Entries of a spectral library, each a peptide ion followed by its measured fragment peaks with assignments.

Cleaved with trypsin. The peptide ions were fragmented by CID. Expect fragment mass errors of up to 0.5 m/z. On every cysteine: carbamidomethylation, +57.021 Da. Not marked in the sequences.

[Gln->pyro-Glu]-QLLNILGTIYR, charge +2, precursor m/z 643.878
338.0 44 y(2) or b(3)
339.0 9
448.1 26
449.1 19
450.2 7
451.1 36 y(3)
452.0 17 b(4)
475.3 3
531.9 12 y(9)²⁺
537.2 9
538.1 4
552.1 20 y(4)
561.2 5
562.2 5
563.1 8
565.1 86 b(5)
566.0 49
567.1 5
579.1 11
580.1 6
591.1 4 y(5)-H2O
597.1 9
598.3 12
599.4 5
609.1 100 y(5)
610.1 44 y(5) isotope
611.0 9
613.2 5
615.1 8
617.1 7
625.1 6
626.3 18
627.1 5
634.6 62 precursor-H2O²⁺
635.2 94
636.2 6
652.1 5
653.0 12
669.0 4
670.1 5
671.1 8
671.9 4
678.1 60 b(6)
679.1 39
680.1 6
722.1 79 y(6)
723.1 31 y(6) isotope
724.0 10
735.2 13 b(7)
736.3 7 b(7) isotope
835.2 11 y(7)
836.2 29 b(8)
837.1 15 b(8) isotope
838.1 12
838.9 6
840.1 6
931.3 11 b(9)-H2O or y(8)-H2O
932.2 19
933.3 9
949.3 13 y(8) or b(9)
950.3 8
951.2 5
1112.2 11
1113.2 5
Probability: 99%